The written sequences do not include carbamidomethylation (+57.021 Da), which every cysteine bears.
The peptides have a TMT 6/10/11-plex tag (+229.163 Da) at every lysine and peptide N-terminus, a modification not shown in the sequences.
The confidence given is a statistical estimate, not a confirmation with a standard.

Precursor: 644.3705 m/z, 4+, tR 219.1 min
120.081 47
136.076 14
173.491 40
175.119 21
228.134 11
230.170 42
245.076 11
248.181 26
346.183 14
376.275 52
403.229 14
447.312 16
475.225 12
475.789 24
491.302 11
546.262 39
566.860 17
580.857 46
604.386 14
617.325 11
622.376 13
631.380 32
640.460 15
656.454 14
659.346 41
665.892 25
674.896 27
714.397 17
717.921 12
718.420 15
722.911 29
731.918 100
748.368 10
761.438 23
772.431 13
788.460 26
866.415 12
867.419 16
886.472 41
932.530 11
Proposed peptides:
* EKFSPLTSNLINLLAENGR (0.99)
Modified residues: only the fixed ones; Formula: C109[13C]8H194N28[15N]2O34; Precursor error: -2.1 ppm; Intensity explained: 62%; Bonds covered: 13 of 18; Observed mass: 2573.453 Da
Fragment annotation:
120.081 47 imm. F
136.076 14 none
173.491 40 none
175.119 21 y1+
228.134 11 internal-NL
230.170 42 intact tag
245.076 11 none
248.181 26 none
346.183 14 y3+
376.275 52 none
403.229 14 none
447.312 16 none
475.225 12 y4+
475.789 24 b4++
491.302 11 none
546.262 39 y5+
566.860 17 none
580.857 46 b6++
604.386 14 none
617.325 11 none
622.376 13 b7-H2O++
631.380 32 b7++
640.460 15 none
656.454 14 none
659.346 41 y6+
665.892 25 b8-H2O++
674.896 27 b8++
714.397 17 none
717.921 12 none
718.420 15 none
722.911 29 b9-H2O++
731.918 100 b9++
748.368 10 none
761.438 23 none
772.431 13 y7+
788.460 26 b10++
866.415 12 none
867.419 16 none
886.472 41 y8+
932.530 11 none

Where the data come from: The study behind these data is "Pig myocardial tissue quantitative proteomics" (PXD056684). The sample originates from Sus scrofa domesticus. Experimental condition: strain: Large White; material: myocardial tissue. The proteins had been digested by trypsin. The mass spectrometer used was Orbitrap Fusion, with HCD as the fragmentation method.